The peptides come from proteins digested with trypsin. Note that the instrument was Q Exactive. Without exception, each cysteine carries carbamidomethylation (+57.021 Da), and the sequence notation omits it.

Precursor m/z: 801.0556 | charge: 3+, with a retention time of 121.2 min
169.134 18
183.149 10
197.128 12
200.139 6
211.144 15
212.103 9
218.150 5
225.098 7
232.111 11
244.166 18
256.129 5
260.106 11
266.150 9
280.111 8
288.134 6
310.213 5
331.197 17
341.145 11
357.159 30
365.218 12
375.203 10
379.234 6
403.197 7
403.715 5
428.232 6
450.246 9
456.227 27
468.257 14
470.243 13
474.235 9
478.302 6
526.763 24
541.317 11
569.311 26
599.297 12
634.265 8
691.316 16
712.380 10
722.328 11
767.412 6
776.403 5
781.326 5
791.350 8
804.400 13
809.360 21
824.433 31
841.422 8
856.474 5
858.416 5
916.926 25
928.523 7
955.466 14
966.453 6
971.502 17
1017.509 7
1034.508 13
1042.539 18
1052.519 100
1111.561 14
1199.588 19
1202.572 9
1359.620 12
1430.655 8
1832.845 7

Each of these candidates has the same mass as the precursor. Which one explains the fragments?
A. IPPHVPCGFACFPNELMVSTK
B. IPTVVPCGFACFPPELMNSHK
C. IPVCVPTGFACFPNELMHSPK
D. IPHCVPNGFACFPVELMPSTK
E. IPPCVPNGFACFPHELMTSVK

IPVCVPTGFACFPNELMHSPK, choice C. Matched b and y ion counts: 2 for A, 13 for B, 24 for C, 1 for D and 1 for E.

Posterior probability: 0.95
Fragment assignments: y2 +PK (244.166); y3 +S (331.197); y4 +H (468.257); y5 +M (599.297); y6 +L (712.380); y7 +E (841.422); y8 +N (955.466); y9 +P (1052.519); y9^2 (526.763); y10 +F (1199.588); y11 +C (1359.620); y12 +A (1430.655); y16 (1832.845); y16^2 (916.926); y17^2 +V (966.453); b2 +IP (211.144); b3 +V (310.213); b4 +C (470.243); b5 +V (569.311); b7 +PT (767.412); b8 +G (824.433); b9 +F (971.502); b10 +A (1042.539); b11 +C (1202.572); y4-H2O (450.246); y9-H2O (1034.508); y14-NH3^2 (809.360); a2 (183.149); a5 (541.317); int. PV-CO (169.134); int. PV (197.128); int. PN (212.103); int. HS (225.098); int. VC-CO (232.111); int. PTG (256.129); int. VC (260.106); int. PNE (341.145); int. PVC (357.159); int. PTGF (403.197); int. PVCV (456.227); int. PTGFA (474.235); int. PTGFAC (634.265); int. PNELMH (722.328)